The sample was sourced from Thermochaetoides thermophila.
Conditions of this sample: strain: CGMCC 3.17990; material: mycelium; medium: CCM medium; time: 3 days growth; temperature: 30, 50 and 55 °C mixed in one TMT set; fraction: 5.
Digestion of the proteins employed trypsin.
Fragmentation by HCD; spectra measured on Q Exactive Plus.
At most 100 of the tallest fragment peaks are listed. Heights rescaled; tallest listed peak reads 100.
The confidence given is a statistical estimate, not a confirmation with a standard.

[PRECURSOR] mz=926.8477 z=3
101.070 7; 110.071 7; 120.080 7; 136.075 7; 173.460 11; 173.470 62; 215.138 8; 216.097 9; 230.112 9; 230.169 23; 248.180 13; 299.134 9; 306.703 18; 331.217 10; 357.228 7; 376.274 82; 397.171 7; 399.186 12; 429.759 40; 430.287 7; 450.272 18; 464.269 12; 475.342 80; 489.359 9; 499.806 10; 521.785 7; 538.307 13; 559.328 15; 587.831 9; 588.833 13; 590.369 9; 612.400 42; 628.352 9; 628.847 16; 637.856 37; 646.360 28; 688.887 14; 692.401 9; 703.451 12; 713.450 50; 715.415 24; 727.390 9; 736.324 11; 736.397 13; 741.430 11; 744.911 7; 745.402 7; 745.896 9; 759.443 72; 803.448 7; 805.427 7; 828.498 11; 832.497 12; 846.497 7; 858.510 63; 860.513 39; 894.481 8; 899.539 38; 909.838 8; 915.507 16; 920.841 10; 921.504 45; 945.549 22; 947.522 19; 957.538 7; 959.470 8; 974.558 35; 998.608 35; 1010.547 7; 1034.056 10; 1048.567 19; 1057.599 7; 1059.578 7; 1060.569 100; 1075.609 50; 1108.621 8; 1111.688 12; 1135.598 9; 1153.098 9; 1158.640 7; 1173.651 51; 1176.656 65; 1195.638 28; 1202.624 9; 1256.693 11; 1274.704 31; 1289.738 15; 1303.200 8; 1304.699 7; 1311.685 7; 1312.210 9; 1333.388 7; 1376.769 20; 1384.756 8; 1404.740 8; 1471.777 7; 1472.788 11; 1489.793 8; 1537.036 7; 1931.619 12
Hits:
1. (tmt)-TVESIVSDLTQSLTTNFTHVK(tmt) (prob. 0.99)
Molecular formula: C117[13C]8H206N28[15N]2O40; Calculated monoisotopic mass: 2777.5217 Da; Precursor mass error: -0.1 ppm; From protein: Aspartyl-tRNA synthetase-like protein (CTHT_0060810, G0SF50); Residues: 264-284; Protein's organism: Chaetomium thermophilum; Order not fixed by the main ion series: none
Fragment ions:
- 101.070: imm(Q)
- 110.071: imm(H)
- 120.080: imm(F)
- 215.138: internal LT
- 216.097: internal QS
- 230.112: internal TQ
- 230.169: cleaved tag
- 306.703: y3(2+)
- 331.217: b1
- 357.228: y4(2+)
- 376.274: y1
- 430.287: b2
- 475.342: y2
- 538.307: y7(2+)
- 559.328: b3
- 588.833: y8(2+)
- 612.400: y3
- 628.352: b4-H2O
- 646.360: b4
- 688.887: y10(2+)
- 713.450: y4
- 741.430: b5-H2O
- 759.443: b5
- 803.448: y12(2+)
- 858.510: b6
- 860.513: y5
- 920.841: p-H2O(3+)
- 945.549: b7
- 957.538: y6-NH3
- 974.558: y6
- 1010.547: y16(2+)
- 1057.599: y7-H2O
- 1060.569: b8
- 1075.609: y7
- 1158.640: y8-H2O
- 1173.651: b9
- 1176.656: y8
- 1256.693: b10-H2O
- 1274.704: b10
- 1289.738: y9
- 1376.769: y10
- 1384.756: b11-H2O
- 1471.777: b12-H2O
- 1472.788: b12-H2O iso1
- 1489.793: b12